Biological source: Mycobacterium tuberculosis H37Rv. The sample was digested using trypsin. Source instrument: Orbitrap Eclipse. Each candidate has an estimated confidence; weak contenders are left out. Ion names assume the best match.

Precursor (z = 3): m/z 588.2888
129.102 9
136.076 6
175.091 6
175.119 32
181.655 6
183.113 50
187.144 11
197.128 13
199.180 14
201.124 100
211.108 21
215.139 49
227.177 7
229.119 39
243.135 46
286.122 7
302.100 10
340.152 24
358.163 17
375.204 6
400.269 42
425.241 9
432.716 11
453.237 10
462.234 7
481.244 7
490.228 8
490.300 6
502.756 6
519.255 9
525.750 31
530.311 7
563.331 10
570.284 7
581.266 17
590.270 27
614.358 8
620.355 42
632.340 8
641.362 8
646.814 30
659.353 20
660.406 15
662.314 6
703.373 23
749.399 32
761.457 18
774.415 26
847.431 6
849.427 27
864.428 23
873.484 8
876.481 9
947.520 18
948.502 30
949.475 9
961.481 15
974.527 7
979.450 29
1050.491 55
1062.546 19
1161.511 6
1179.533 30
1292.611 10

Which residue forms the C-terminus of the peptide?
Arginine, written R.

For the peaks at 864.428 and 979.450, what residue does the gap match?
They sit 115.022 apart, and that matches aspartate (D) (residue mass 115.027).

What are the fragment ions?
mz,ion
136.08,Y immonium
175.12,y1
199.18,int(IL-CO)
201.12,a2
211.11,b2-H2O
215.14,int(EI-CO)
227.18,int(IL)
229.12,b2
243.14,int(EI)
302.10,int(ADD)
340.15,b3-H2O
358.16,b3
375.20,y6++
400.27,y3
432.72,y7++
453.24,b4-H2O
490.23,y8++
525.75,y9++
563.33,y4
581.27,y10-H2O++
590.27,y10++
620.36,y5
646.81,y11++
749.40,y6
864.43,y7
979.45,y8
1050.49,y9
1161.51,y10-H2O
1179.53,y10
1292.61,y11

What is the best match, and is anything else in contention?
EVEILEADDEGYPKR
Confidence: 99%
Probable second peptide in the scan: AMTVAALSAADR, 2+, precursor 588.81. Ions: y5 519.26, y6 632.34, y7 703.37, y8 774.42, y9 873.48, y10 974.53